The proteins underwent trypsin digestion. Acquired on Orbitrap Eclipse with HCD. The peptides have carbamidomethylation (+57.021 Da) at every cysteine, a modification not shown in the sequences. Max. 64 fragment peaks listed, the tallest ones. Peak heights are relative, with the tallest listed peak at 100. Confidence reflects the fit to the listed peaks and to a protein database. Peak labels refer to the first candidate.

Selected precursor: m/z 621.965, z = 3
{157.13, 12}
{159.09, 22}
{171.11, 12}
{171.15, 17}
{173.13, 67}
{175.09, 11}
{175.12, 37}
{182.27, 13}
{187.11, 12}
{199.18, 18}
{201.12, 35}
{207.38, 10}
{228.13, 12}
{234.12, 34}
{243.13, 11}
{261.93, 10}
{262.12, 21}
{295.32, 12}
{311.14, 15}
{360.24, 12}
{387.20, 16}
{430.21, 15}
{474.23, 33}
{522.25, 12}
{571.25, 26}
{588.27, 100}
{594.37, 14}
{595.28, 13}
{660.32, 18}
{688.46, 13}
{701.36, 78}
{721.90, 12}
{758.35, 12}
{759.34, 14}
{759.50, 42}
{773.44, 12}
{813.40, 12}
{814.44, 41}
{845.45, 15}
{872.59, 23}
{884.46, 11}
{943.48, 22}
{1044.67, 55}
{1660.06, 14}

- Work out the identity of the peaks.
  175.12 -> y(1)+ | 387.20 -> y(3)+ | 474.23 -> y(4)+ | 588.27 -> y(5)+ | 701.36 -> y(6)+ | 814.44 -> y(7)+ | 943.48 -> y(8)+ | 262.12 -> b(2)+ | 595.28 -> b(5)+ | 758.35 -> b(6)+ | 571.25 -> y(5)-NH3+ | 430.21 -> b(4)-H2O+ | 234.12 -> a(2)+ | 187.11 -> internal SV | 228.13 -> internal LN | 243.13 -> internal EI | 311.14 -> internal FY

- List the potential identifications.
  NFSVFYYEILNSPDR 0.99